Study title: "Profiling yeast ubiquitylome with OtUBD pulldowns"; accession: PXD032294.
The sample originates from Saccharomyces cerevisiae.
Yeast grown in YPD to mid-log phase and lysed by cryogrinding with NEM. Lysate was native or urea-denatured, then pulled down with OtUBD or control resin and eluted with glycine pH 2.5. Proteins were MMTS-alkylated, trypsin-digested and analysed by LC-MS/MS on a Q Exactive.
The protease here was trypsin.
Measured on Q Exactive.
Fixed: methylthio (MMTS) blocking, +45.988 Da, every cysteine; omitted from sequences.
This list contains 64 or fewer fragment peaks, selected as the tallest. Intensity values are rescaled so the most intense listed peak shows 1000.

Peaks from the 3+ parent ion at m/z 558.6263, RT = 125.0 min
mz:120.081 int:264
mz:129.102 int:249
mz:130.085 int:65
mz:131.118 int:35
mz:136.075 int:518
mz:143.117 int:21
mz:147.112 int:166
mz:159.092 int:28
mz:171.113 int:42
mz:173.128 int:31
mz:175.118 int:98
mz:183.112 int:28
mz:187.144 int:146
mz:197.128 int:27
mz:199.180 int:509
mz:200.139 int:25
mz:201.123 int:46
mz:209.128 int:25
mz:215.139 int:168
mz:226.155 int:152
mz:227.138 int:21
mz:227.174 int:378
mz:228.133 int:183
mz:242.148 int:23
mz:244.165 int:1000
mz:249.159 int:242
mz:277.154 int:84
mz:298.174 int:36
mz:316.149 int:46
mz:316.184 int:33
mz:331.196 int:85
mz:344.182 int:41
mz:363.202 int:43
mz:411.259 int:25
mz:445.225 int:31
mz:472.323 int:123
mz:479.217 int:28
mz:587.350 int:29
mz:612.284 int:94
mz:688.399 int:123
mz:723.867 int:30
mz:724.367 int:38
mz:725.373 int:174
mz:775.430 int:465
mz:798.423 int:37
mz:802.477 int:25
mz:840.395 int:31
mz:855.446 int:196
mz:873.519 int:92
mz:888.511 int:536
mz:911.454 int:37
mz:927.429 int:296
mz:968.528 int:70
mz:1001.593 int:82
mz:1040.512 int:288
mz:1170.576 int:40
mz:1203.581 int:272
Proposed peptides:
1. GGLYLSDIGPWRDPK (confidence 99%)
Chemical formula: C77H116N20O22; Calculated monoisotopic mass: 1672.8573 Da; Precursor error: -0.1 ppm; Explained intensity: 36%; Backbone bonds with an ion: 7 of 14; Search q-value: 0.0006; Species: Saccharomyces cerevisiae
Matched peaks:
129.102,y1-H2O
130.085,y1-NH3
136.075,imm(Y)
147.112,y1
159.092,imm(W)
200.139,a3
226.155,y2-H2O
227.138,y2-NH3
228.133,b3
244.165,y2
316.149,LSD internal
723.867,y12²⁺
724.367,y12²⁺ 13C
798.423,y6
855.446,y7
968.528,y8
1170.576,y10